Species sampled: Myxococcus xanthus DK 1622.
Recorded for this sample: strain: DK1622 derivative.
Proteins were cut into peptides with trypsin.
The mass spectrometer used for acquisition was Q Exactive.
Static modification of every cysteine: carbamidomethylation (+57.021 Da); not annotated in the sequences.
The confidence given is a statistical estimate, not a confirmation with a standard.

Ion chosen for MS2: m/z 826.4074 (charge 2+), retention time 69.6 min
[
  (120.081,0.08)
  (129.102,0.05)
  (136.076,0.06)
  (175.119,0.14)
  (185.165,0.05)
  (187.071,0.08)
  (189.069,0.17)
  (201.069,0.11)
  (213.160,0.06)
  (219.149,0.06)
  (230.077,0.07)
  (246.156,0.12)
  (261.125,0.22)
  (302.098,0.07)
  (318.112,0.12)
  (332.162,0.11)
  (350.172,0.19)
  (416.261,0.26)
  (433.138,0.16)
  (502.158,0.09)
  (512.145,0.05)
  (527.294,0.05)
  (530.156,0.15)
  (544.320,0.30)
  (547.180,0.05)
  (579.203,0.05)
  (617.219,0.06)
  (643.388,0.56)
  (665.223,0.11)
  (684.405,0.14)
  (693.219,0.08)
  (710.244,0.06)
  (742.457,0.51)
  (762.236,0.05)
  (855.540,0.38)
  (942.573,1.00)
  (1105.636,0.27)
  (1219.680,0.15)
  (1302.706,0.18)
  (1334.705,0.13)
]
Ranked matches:
1) MGEDNYSLVVQGLAR (near certain)
Modifications: none | Formula: C70H114N20O24S | Calculated monoisotopic mass: 1650.8036 Da | Intensity explained: 77% | Cleavages seen: 12 of 14 | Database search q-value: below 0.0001 | Measured neutral mass: 1650.800 Da
Ions assigned: imm. Y at 136.076; y1 at 175.119; int LV-CO at 185.165; int GE at 187.071; b2 at 189.069; int LV at 213.160; int DN at 230.077; y2 at 246.156; int GED at 302.098; b3 at 318.112; y4 at 416.261; b4 at 433.138; y5-NH3 at 527.294; b5-NH3 at 530.156; y5 at 544.320; b5 at 547.180; y6 at 643.388; b6-NH3 at 693.219; b6 at 710.244; y7 at 742.457; y8 at 855.540; y9 at 942.573; y10 at 1105.636; y11 at 1219.680; y12 at 1334.705